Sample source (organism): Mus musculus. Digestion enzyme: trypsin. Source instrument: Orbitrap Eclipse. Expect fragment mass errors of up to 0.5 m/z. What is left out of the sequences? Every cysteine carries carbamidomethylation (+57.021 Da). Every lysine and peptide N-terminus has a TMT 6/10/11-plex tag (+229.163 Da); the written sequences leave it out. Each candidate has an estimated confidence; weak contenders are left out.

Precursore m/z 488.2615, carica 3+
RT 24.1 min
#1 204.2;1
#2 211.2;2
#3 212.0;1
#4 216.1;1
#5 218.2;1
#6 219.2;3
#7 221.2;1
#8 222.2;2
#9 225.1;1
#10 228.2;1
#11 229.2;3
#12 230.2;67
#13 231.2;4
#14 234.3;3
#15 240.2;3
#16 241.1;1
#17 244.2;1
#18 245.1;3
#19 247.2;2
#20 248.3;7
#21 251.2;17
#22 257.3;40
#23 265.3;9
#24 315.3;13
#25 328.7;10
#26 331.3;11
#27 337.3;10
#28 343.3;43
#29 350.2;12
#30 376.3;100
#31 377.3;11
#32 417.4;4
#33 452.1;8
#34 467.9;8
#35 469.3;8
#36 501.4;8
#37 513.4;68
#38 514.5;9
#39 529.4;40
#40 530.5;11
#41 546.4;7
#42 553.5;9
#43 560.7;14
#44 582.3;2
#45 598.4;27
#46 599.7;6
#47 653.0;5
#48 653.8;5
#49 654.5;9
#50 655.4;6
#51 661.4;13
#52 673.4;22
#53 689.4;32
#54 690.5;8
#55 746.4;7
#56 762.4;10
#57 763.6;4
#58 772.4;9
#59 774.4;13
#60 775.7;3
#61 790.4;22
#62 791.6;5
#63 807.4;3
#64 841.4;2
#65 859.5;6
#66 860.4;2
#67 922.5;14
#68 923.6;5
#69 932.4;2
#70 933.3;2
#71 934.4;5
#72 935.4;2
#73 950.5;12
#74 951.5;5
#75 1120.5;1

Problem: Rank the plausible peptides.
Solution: LWCTCHK [0.99]

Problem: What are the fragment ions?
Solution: y2(2+) 257.3 | b2(2+) 265.3 | a1 315.3 | y3(2+) 337.3 | b1 343.3 | y1 376.3 | y1 M+1 377.3 | y5(2+) 467.9 | a2 501.4 | y2 513.4 | y2 M+1 514.5 | b2 529.4 | b2 M+1 530.5 | y6(2+) 560.7 | a3 661.4 | y3 673.4 | b3 689.4 | b3 M+1 690.5 | b4-18 772.4 | y4 774.4 | b4 790.4 | b4 M+1 791.6 | y5 934.4 | y5 M+1 935.4 | b5 950.5 | b5 M+1 951.5

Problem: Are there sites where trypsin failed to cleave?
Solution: No site was missed.

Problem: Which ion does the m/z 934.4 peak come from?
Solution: m/z 934.4 is y5: the last 5 residues (CTCHK), charge 1+.